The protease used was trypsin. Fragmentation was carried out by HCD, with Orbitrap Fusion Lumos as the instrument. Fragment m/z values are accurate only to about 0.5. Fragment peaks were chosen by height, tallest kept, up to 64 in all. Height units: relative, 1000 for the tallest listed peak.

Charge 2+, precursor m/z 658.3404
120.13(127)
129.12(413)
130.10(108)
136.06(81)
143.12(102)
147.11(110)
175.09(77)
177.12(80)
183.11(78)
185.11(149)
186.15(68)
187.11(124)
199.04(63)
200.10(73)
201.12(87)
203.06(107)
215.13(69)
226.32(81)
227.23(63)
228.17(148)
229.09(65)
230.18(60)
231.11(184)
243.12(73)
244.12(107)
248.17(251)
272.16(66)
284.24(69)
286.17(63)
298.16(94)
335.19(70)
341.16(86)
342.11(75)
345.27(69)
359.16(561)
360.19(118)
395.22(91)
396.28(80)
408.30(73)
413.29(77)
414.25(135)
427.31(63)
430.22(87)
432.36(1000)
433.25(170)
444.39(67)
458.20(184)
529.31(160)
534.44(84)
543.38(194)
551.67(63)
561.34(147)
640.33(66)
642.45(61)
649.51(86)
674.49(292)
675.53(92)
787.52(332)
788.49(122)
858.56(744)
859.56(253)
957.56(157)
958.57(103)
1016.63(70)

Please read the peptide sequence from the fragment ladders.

Precursor m/z 658.3404, charge 2+, neutral mass 1314.666 Da.

y ions, from the C-terminus, starting at water plus a proton (19.018):
y1 147.11: +128.09 = K/Q
y2 248.17: +101.06 = T
y3 335.19: +87.02 = S
y4 432.36: +97.17 = P
y5 561.34: +128.98 = E
y6 674.49: +113.15 = L/I
y7 787.52: +113.03 = L/I
y8 858.56: +71.04 = A
y9 957.56: +99.00 = V
Last y ion to MH+: 358.11 = a gap, left open

Reading the b ions from the N-terminus, with a proton (1.007) as the start:
b2 231.11: +230.10 = a gap consistent with D + D, or E + T, or M + V
b3 359.16: +128.05 = K/Q
b4 458.20: +99.04 = V
b5 529.31: +71.11 = A
b6 642.45: +113.14 = L/I

These singly charged ions give only part of the sequence: {230.10}(K/Q)VALLEPST(K/Q). Mass does not tell L from I, so L stands for either.

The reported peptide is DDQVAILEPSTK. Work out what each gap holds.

Gap 230.10 -> DD (230.054)
Total: 1314.667 Da calculated, 1314.666 Da from the precursor.

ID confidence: very strong
Fragment annotation: 147.11 = y1, 248.17 = y2, 335.19 = y3, 432.36 = y4, 561.34 = y5, 674.49 = y6, 787.52 = y7, 858.56 = y8, 957.56 = y9, 231.11 = b2, 359.16 = b3, 458.20 = b4, 529.31 = b5, 642.45 = b6, 129.12 = y1-H2O, 414.25 = y4-H2O, 341.16 = b3-H2O, 203.06 = a2, 430.22 = a4, 543.38 = y10^2+ or y5-H2O, 649.51 = prec-H2O^2+, 360.19 = b3 M+1, 433.25 = y4 M+1, 675.53 = y6 M+1, 788.49 = y7 M+1, 859.56 = y8 M+1, 958.57 = y9 M+1